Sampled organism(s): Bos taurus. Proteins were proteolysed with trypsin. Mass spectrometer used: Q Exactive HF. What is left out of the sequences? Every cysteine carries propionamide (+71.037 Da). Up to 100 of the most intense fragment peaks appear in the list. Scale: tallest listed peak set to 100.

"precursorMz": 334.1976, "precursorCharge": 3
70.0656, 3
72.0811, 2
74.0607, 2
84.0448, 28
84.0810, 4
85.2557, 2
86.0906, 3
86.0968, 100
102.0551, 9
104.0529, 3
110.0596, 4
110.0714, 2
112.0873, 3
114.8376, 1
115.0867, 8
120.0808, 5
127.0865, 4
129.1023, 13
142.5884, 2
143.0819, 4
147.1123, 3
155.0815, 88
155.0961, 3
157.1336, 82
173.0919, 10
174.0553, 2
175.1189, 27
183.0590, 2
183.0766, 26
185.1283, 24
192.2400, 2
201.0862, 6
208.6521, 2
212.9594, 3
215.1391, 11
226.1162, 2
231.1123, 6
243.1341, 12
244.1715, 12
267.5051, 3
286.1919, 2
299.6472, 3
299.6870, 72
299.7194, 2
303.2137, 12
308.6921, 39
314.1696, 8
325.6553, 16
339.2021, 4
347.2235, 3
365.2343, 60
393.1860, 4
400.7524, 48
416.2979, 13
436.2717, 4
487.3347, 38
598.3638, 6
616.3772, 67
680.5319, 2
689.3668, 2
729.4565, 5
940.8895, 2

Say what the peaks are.
86.0968 (L/I immonium), 157.1336 (int AI-CO), 299.6870 (y5-H2O++), 616.3772 (y5), 365.2343 (y6++), 400.7524 (y7++), 308.6921 (y5++), 487.3347 (y4), 84.0448 (E-H2O immonium), 175.1189 (y1), 183.0766 (b2-H2O), 185.1283 (int AI), 416.2979 (y3), 303.2137 (y2), 243.1341 (int IE), 244.1715 (y4++), 215.1391 (int IE-CO), 173.0919 (a2), 102.0551 (a1), 115.0867 (int AA-CO), 314.1696 (int AIE), 201.0862 (b2), 598.3638 (y5-H2O), 729.4565 (y6), 84.0810 (K-NH3 immonium), 143.0819 (int AA), 436.2717 (y8++), 112.0873 (R-NH3 immonium), 267.5051 (y7+++), 208.6521 (y3++)

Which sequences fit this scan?
EAAIEALKR
Conf.: very strong
Not ruled out: none close